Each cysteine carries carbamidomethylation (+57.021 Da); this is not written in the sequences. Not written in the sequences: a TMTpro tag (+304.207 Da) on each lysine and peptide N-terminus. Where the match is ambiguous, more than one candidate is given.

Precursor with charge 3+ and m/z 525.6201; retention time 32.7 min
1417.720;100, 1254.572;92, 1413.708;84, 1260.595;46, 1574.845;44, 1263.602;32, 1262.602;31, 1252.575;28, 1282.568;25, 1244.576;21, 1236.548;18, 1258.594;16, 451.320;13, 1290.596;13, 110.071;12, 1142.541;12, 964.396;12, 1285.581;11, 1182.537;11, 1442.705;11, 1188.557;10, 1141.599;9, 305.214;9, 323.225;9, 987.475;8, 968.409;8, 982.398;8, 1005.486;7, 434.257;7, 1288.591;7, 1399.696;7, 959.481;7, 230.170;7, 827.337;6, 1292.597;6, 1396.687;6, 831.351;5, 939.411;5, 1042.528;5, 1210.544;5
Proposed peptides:
1. EVAMTEHK plus a sodium ion in place of a proton (+21.982 Da), site not determined (40%)
Observed mass: 1573.838 Da
Annotated peaks: 110.071 (H immonium), 305.214 (cleaved tag), 434.257 (b1), 451.320 (y1), 959.481 (a6), 987.475 (b6), 1042.528 (y6), 1141.599 (y7), 1574.845 (parent)

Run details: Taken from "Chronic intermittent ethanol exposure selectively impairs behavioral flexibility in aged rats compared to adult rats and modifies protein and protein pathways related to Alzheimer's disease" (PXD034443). The sample material stems from Rattus norvegicus. The digest was prepared with trypsin. Spectra were acquired on Q Exactive HF.